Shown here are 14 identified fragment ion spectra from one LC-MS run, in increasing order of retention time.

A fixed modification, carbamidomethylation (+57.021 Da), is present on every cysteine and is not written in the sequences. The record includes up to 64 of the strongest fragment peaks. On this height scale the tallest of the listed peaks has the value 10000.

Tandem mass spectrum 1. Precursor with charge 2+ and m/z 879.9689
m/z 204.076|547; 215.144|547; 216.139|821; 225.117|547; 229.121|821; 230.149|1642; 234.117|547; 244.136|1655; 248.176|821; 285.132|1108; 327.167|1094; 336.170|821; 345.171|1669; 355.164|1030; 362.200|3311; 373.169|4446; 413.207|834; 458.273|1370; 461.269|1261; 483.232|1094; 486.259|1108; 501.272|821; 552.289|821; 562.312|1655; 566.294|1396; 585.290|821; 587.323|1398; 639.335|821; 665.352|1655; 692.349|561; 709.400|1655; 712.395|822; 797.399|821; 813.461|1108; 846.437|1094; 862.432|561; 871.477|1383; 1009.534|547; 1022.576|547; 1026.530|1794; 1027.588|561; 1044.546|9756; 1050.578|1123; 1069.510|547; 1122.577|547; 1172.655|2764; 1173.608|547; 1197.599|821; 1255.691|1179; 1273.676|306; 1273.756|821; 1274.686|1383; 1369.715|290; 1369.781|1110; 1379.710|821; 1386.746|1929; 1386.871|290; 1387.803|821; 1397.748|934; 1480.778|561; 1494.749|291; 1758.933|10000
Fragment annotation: y3+ = 362.200 | y4+ = 461.269 | y5+ = 562.312 | y6+ = 709.400 | y7+ = 846.437 | y9+ = 1044.546 | y10+ = 1172.655 | y11+ = 1273.676 | b4+ = 373.169 | b5+ = 486.259 | b10+ = 1050.578 | b13+ = 1397.748 | y2-H2O+ = 230.149 | y3-NH3+ = 345.171 | y6-NH3+ = 692.349 | y9-H2O+ = 1026.530 | y11-H2O+ = 1255.691 | b4-H2O+ = 355.164 | b13-H2O+ = 1379.710 | b14-NH3+ = 1494.749 | precursor-NH3++ = 871.477 | precursor+ = 1758.933 | int HF = 285.132 | int PTHF = 483.232
Call: SGVELTKPTHFTVNTK
Probability: 99%

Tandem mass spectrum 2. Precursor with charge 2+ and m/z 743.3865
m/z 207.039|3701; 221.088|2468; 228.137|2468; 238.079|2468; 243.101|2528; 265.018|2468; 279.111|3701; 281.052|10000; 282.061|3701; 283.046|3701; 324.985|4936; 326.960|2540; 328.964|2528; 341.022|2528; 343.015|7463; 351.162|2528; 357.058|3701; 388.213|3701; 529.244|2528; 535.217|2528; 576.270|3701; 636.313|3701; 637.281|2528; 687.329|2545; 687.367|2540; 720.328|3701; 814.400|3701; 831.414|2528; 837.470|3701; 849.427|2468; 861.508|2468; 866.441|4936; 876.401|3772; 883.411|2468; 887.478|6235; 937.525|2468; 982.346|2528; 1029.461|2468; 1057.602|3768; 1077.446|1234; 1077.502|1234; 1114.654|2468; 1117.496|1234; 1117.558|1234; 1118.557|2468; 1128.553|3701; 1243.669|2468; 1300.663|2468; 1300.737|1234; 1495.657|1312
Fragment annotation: y4+ = 388.213 | y7+ = 687.367 | y9+ = 887.478 | y11+ = 1057.602 | y13+ = 1243.669 | y14+ = 1300.663
Call: NAGEGGLSLAVEGPSK
Probability: 90%

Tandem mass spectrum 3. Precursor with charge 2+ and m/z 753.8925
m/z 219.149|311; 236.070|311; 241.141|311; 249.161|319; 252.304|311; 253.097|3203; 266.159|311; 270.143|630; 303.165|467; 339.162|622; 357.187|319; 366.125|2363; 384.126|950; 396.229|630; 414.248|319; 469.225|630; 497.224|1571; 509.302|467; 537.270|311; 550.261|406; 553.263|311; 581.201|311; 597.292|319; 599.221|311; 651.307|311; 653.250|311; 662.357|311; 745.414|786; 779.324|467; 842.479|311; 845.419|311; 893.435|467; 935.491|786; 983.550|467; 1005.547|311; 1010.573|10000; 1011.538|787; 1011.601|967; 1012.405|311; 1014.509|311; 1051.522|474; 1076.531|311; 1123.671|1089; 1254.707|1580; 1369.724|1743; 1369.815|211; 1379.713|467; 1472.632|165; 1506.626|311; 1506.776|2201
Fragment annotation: y7+ = 842.479 | y9+ = 1010.573 | y10+ = 1123.671 | y11+ = 1254.707 | y12+ = 1369.724 | b2+ = 253.097 | b3+ = 384.126 | b4+ = 497.224 | y3-NH3+ = 357.187 | b3-H2O+ = 366.125 | a4+ = 469.225
Call: HDMLPANLLQAQR
Probability: 90%

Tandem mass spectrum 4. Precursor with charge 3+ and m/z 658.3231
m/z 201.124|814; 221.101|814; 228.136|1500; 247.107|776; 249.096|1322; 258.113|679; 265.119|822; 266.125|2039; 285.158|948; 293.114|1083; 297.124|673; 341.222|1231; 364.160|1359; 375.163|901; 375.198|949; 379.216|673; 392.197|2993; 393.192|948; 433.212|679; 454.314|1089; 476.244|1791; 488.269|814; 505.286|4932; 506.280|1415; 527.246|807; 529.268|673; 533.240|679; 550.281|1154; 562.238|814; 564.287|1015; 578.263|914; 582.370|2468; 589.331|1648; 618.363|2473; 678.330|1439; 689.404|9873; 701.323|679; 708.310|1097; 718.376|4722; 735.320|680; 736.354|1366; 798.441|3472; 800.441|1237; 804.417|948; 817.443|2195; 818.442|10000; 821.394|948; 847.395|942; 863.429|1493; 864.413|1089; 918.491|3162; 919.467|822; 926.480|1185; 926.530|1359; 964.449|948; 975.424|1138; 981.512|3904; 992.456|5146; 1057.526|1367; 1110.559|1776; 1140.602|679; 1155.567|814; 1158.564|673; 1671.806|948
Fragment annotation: y3+ = 392.197 | y4+ = 505.286 | y5+ = 618.363 | y6+ = 689.404 | y7+ = 818.442 | y8+ = 981.512 | y9+ = 1110.559 | b3+ = 285.158 | b5+ = 550.281 | b6+ = 678.330 | b8+ = 863.429 | b9+ = 992.456 | b10++ = 578.263 | y3-NH3+ = 375.163 | y7-H2O+ = 800.441 | y14-NH3+ = 1671.806 | b5-NH3+ = 533.240 | b9-NH3+ = 975.424 | int NI = 228.136 | int EY-CO = 265.119 | int QH = 266.125 | int EY = 293.114 | int LLN = 341.222
Call: GNIQHQGQEYEALLNMK
Probability: 99%

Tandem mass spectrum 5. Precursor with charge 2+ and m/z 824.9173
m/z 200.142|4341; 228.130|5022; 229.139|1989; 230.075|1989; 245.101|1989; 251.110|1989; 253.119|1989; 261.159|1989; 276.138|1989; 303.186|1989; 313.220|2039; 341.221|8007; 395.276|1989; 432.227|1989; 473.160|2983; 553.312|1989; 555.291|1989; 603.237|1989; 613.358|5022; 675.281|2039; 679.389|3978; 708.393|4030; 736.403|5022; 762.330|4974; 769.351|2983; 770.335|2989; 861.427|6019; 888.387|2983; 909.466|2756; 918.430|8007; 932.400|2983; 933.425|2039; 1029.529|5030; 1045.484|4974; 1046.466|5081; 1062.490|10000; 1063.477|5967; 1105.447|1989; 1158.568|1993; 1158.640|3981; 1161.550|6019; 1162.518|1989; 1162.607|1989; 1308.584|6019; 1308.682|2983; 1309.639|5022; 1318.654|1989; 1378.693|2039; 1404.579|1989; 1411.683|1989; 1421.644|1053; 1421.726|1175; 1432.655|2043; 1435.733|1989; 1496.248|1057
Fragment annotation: y4+ = 432.227 | y8+ = 762.330 | y10+ = 918.430 | y12+ = 1062.490 | y13+ = 1161.550 | y15+ = 1421.726 | b2+ = 228.130 | b3+ = 341.221 | a2+ = 200.142 | a3+ = 313.220
Call: NLLFVGSGVSGGEEGAR
Probability: 90%

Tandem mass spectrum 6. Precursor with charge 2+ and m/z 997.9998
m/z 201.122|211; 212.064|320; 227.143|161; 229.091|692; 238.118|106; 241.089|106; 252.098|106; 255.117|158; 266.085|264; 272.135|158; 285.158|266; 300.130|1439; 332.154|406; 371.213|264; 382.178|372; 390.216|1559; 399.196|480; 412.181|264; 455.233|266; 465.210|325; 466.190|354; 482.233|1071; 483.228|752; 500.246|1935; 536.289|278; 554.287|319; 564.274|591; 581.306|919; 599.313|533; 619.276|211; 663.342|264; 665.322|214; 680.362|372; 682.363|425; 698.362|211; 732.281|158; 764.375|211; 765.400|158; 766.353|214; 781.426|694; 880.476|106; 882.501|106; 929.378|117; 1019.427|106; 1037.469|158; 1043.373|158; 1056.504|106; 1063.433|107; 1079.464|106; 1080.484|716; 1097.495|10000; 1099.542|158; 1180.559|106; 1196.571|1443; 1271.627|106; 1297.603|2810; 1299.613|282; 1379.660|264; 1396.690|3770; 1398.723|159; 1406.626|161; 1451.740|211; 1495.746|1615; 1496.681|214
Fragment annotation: y3+ = 390.216 | y5+ = 619.276 | y6+ = 766.353 | y9+ = 1097.495 | y10+ = 1196.571 | y11+ = 1297.603 | y12+ = 1396.690 | y13+ = 1495.746 | b2+ = 201.122 | b5+ = 500.246 | b6+ = 599.313 | y9-NH3+ = 1080.484 | y12-NH3+ = 1379.660 | b4-NH3+ = 412.181 | b5-H2O+ = 482.233 | b5-NH3+ = 483.228 | b6-H2O+ = 581.306 | b7-H2O+ = 680.362 | b8-H2O+ = 781.426 | b9-H2O+ = 880.476 | int NN = 229.091 | int NAV = 285.158 | int NNA = 300.130 | int AYF = 382.178 | int VNNA = 399.196
Call: TVNNAVVTVPAYFNDSQR
Probability: 99%

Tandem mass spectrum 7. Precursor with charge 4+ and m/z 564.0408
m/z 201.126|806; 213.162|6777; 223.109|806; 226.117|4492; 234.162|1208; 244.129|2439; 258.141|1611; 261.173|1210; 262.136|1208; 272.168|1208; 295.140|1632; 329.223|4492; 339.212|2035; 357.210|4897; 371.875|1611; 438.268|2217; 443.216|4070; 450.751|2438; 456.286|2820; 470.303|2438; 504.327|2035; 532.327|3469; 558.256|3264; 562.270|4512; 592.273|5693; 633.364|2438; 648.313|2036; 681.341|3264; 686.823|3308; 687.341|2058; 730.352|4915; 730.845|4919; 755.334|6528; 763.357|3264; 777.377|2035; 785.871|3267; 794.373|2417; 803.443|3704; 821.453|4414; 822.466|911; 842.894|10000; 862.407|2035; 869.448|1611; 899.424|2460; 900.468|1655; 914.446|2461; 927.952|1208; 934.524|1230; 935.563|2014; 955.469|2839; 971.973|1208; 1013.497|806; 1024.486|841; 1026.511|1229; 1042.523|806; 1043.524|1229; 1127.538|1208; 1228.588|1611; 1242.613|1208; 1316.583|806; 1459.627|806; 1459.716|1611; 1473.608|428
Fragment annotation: y3+ = 443.216 | y4+ = 558.256 | y7+ = 914.446 | y8+ = 1042.523 | y9+ = 1228.588 | y11++ = 686.823 | y12++ = 730.352 | y13++ = 794.373 | y14++ = 842.894 | y14+++ = 562.270 | y15++ = 899.424 | y16++ = 927.952 | b2+ = 213.162 | b5+ = 456.286 | y8-H2O+ = 1024.486 | y13-NH3++ = 785.871 | b5-H2O+ = 438.268 | int VSG = 244.129
Call: VIVSGLPQSGSWQDLKDHMR
Probability: 99%

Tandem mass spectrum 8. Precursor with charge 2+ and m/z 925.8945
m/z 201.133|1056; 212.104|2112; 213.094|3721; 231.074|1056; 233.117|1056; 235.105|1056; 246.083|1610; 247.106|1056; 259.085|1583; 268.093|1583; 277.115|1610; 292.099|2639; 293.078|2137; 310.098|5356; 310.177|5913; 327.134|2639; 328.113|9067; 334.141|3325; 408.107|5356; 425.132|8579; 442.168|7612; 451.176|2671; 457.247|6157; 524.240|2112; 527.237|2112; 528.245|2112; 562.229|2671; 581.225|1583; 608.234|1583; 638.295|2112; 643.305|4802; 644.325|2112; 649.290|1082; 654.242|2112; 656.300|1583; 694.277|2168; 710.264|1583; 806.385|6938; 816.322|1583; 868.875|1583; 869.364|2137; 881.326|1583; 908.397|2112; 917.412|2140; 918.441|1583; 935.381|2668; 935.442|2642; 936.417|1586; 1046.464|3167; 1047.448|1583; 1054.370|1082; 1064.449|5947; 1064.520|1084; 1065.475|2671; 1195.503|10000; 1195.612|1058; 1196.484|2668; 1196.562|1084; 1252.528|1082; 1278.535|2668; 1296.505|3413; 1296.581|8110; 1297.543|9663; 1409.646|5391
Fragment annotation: y2+ = 310.177 | y3+ = 457.247 | y5+ = 643.305 | y6+ = 806.385 | y8+ = 1064.449 | y9+ = 1195.503 | y11+ = 1409.646 | y14++ = 868.875 | b2+ = 212.104 | b3+ = 327.134 | b6+ = 656.300 | y7-H2O+ = 917.412 | y8-H2O+ = 1046.464 | y8-NH3+ = 1047.448 | y10-H2O+ = 1278.535 | b3-NH3+ = 310.098 | b4-NH3+ = 425.132 | int PDD = 328.113 | int GEF = 334.141
Call: NPDDITMEEYGEFYK
Probability: 99%

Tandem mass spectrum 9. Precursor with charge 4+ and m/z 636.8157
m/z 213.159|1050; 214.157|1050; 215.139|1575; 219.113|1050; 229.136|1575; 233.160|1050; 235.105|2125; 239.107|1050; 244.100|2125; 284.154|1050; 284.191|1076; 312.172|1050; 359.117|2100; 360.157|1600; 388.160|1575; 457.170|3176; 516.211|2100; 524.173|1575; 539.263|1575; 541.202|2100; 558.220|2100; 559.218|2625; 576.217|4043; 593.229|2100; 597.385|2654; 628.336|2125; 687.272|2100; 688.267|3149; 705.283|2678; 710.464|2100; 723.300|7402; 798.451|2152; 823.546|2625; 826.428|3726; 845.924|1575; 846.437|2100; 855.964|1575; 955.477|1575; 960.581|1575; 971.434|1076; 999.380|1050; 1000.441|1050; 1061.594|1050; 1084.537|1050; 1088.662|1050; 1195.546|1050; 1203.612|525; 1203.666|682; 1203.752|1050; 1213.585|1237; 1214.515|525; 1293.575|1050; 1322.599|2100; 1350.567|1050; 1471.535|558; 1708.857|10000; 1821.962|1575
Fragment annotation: y6+ = 710.464 | y7+ = 823.546 | y8+ = 960.581 | y9+ = 1088.662 | y10+ = 1203.666 | y14++ = 826.428 | y15+ = 1708.857 | y16+ = 1821.962 | b4+ = 360.157 | b6+ = 576.217 | b7+ = 723.300 | y15-H2O++ = 845.924 | y15-NH3++ = 846.437 | y19-NH3++ = 1084.537 | b5-H2O+ = 457.170 | b6-H2O+ = 558.220 | b7-H2O+ = 705.283 | int IV = 213.159 | int LT = 215.139
Call: STNGDTFLGGEDFDQHLLTHIVK
Probability: 90%

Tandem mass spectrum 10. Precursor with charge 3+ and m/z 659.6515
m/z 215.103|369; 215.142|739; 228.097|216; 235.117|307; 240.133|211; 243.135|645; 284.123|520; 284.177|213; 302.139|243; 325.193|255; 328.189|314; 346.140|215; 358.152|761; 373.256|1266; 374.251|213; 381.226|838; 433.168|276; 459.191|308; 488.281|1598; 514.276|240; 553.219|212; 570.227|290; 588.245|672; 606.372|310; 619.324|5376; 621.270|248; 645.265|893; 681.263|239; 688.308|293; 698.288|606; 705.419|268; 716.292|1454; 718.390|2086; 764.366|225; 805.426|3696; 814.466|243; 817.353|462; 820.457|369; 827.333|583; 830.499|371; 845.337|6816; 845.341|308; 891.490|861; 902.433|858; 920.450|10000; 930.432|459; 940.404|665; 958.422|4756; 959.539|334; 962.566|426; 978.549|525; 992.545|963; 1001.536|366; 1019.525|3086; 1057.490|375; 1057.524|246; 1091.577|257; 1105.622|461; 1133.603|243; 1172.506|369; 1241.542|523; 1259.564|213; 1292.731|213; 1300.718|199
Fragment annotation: y3+ = 373.256 | y4+ = 488.281 | y5+ = 619.324 | y6+ = 718.390 | y7+ = 805.426 | y8+ = 920.450 | y9+ = 1019.525 | b3+ = 358.152 | b4+ = 459.191 | b5+ = 588.245 | b6+ = 645.265 | b7+ = 716.292 | b8+ = 845.341 | b9+ = 958.422 | b10+ = 1057.490 | b11+ = 1172.506 | b12+ = 1259.564 | y8-H2O+ = 902.433 | b5-H2O+ = 570.227 | b7-H2O+ = 698.288 | b8-H2O+ = 827.333 | b9-H2O+ = 940.404 | b12-H2O+ = 1241.542 | b12-H2O++ = 621.270 | a7+ = 688.308 | a8+ = 817.353 | a9+ = 930.432 | int VD = 215.103 | int EL = 243.135 | int LVD = 328.189
Call: GHYTEGAELVDSVMDVVR
Probability: 99%

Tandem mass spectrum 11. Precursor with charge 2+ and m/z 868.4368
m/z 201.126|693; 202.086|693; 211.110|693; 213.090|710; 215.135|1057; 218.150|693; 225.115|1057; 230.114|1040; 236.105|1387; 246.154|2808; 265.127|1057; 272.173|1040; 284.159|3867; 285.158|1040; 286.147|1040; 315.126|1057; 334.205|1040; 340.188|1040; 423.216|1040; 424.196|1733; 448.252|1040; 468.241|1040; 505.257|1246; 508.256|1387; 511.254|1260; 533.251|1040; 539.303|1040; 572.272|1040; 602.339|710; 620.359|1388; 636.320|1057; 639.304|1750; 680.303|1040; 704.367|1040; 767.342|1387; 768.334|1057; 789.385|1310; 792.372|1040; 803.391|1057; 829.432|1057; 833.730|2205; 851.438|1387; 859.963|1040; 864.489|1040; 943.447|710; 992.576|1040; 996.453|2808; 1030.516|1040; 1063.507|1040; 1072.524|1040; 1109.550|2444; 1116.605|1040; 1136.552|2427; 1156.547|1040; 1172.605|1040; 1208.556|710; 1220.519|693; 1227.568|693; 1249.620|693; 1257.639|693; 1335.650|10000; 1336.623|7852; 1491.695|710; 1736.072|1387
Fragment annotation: y2+ = 246.154 | y4+ = 508.256 | y5+ = 639.304 | y6+ = 767.342 | y8+ = 996.453 | y9+ = 1109.550 | y11+ = 1335.650 | b2+ = 215.135 | b3-H2O+ = 284.159 | int PEL = 340.188
Call: TLSVPELTQQMFDAR
Probability: 99%

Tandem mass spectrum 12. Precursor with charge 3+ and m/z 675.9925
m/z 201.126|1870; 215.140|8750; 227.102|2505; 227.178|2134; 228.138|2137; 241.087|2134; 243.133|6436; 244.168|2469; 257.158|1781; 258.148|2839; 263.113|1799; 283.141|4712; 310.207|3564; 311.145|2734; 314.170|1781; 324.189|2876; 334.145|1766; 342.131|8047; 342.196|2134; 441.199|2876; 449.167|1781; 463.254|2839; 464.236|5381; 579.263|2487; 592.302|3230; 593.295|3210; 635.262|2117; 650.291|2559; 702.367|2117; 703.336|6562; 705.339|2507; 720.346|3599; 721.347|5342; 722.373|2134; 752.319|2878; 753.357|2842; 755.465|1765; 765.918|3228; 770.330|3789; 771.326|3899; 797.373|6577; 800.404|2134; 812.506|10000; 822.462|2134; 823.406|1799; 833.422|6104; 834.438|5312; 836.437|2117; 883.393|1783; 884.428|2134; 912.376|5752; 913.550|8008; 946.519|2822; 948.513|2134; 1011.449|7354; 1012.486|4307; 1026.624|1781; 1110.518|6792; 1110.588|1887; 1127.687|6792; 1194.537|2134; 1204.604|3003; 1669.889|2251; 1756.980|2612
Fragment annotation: y4+ = 463.254 | y5+ = 592.302 | y6+ = 720.346 | y7+ = 833.422 | y8+ = 946.519 | y10+ = 1204.604 | b2+ = 311.145 | y2-NH3+ = 258.148 | y6-NH3+ = 703.336 | a2+ = 283.141
Call: FYPEDVAEELIQESTQK
Probability: 90%

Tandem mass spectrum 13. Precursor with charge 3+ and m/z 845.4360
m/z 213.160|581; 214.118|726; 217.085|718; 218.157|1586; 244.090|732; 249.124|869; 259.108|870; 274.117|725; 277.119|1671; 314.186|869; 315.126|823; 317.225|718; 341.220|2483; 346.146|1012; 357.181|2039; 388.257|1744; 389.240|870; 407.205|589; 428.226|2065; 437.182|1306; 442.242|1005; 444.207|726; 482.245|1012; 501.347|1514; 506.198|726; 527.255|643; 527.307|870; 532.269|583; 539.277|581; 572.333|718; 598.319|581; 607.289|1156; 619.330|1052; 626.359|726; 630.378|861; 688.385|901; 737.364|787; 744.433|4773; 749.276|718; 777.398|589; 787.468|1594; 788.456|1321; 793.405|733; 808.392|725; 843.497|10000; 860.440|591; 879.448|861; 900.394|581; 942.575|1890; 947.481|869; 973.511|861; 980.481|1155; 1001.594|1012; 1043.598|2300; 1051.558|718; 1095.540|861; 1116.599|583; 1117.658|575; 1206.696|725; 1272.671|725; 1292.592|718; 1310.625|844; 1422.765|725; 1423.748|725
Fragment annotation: y4+ = 388.257 | y5+ = 501.347 | y6+ = 630.378 | y7+ = 744.433 | y8+ = 843.497 | y9+ = 942.575 | y10+ = 1043.598 | y11+ = 1206.696 | y13+ = 1422.765 | y16++ = 879.448 | b2+ = 213.160 | b3+ = 341.220 | b5+ = 619.330 | b7+ = 777.398 | b9-H2O+ = 947.481 | b12-H2O+ = 1310.625 | int VN = 214.118 | int SE = 217.085 | int TF = 249.124 | int NEI = 357.181
Call: VLQFMGTSTFSEYTVVNEIAVAK
Probability: 99%

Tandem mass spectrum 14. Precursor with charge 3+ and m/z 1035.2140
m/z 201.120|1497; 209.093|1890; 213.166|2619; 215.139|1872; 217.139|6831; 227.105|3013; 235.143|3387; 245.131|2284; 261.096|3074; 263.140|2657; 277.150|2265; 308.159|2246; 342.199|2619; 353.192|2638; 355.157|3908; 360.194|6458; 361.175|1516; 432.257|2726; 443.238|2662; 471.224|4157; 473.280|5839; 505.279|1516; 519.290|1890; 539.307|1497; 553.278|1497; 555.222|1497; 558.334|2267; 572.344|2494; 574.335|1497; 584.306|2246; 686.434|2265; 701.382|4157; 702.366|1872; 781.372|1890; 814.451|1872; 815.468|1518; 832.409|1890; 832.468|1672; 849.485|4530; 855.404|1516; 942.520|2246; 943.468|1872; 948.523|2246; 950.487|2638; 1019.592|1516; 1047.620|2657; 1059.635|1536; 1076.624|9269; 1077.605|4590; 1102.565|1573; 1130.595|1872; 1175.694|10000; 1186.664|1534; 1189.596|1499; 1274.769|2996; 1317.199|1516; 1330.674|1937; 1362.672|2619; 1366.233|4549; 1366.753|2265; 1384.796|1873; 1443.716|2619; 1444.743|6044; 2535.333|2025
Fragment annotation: y6+ = 686.434 | y7+ = 849.485 | y9+ = 1019.592 | y10+ = 1076.624 | y11+ = 1175.694 | y12+ = 1274.769 | y23++ = 1317.199 | b2+ = 245.131 | b4+ = 471.224 | y7-NH3+ = 832.468 | y8-NH3++ = 473.280 | y17-NH3++ = 950.487 | a2+ = 217.139 | int LVE = 342.199 | int PVY = 360.194 | int PVYLV = 572.344 | int PVYLVE = 701.382
Call: LMEPVYLVEIQCPEQVVGGIYGVLNRK
Probability: 90%

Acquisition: The sample material stems from Oncorhynchus mykiss. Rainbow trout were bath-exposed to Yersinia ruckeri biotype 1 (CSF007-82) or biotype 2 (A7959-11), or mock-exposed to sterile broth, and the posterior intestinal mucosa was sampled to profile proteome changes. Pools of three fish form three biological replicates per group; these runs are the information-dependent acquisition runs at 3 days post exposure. The sample: material: posterior intestinal mucosa; treatment: mock exposure (sterile tryptic soya broth); time: 3 days post exposure; extract: FASP tryptic digest. Enzyme: trypsin. The mass spectrometer was TripleTOF 5600.